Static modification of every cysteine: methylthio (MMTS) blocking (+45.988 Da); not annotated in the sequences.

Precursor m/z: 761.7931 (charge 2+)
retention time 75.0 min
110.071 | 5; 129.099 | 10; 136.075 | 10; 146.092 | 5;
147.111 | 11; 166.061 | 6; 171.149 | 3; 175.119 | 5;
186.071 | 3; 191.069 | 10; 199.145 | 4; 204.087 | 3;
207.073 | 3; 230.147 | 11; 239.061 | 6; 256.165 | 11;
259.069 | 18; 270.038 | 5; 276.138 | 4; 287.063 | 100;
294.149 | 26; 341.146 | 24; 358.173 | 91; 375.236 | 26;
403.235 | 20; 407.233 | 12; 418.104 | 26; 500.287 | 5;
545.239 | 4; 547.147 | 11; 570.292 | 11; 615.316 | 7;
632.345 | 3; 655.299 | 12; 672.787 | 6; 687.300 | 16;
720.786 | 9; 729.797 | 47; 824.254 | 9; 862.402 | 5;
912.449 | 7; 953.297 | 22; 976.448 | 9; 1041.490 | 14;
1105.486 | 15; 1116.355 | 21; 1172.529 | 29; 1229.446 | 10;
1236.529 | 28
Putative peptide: CHMENYEYLM[+15.9949]K (confident, 99%)
Modifications: oxidation on M10 | Explained intensity: 63% | Backbone bonds with an ion: 10 of 10 | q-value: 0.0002 | Taxon: Heligmosomoides polygyrus | Neutral mass: 1521.572 Da | Order not fixed by the main ion series: none
Assignments:
ion	m/z
b2	287.063
parent-CH4SO++	729.797
y9-CH4SO	1172.529
y9	1236.529
b3	418.104
y2	294.149
b7	953.297
b8	1116.355
a2	259.069
y10++	687.300
y8	1105.486
y8-CH4SO	1041.490
y10-CH4SO++	655.299
y3	407.233
y1	147.111
b4	547.147
y4	570.292
Y immonium	136.075
b9	1229.446
b6	824.254
y7	976.448
y7-CH4SO	912.449
H immonium	110.071
y6	862.402
y2-H2O	276.138

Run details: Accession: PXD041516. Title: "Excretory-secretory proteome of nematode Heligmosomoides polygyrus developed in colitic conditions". The biological source of the sample is Heligmosomoides polygyrus bakeri. The sample: material: excretory-secretory products; time: L4 stage (6 days post infection). enzyme=trypsin. Instrument for these spectra: LTQ Orbitrap Elite.